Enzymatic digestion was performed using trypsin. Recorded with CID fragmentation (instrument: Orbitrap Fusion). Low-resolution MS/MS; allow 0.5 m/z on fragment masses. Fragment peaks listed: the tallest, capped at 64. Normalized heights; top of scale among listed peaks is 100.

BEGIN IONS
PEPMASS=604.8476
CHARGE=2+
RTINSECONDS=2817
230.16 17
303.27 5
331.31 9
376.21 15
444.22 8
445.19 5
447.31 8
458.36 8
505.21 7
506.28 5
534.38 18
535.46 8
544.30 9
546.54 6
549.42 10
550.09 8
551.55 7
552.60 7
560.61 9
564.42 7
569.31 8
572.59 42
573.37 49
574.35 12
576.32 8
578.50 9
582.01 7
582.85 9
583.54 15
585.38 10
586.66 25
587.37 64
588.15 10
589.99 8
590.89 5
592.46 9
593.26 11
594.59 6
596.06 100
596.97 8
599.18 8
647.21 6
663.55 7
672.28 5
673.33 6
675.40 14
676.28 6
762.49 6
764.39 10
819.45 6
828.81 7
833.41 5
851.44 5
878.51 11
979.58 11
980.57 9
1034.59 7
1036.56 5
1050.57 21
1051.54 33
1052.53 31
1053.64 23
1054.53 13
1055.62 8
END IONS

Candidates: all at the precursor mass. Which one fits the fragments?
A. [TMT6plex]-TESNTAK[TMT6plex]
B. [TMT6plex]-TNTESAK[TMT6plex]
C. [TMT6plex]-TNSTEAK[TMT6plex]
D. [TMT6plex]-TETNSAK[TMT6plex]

Answer: B

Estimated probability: 99%
Assigned peaks: 303.27 a1, 331.31 b1, 376.21 y1, 447.31 y2, 534.38 y3, 535.46 y3 13C, 596.06 precursor-H2O++, 663.55 y4, 675.40 b4, 676.28 b4 13C, 762.49 b5, 764.39 y5, 833.41 b6, 878.51 y6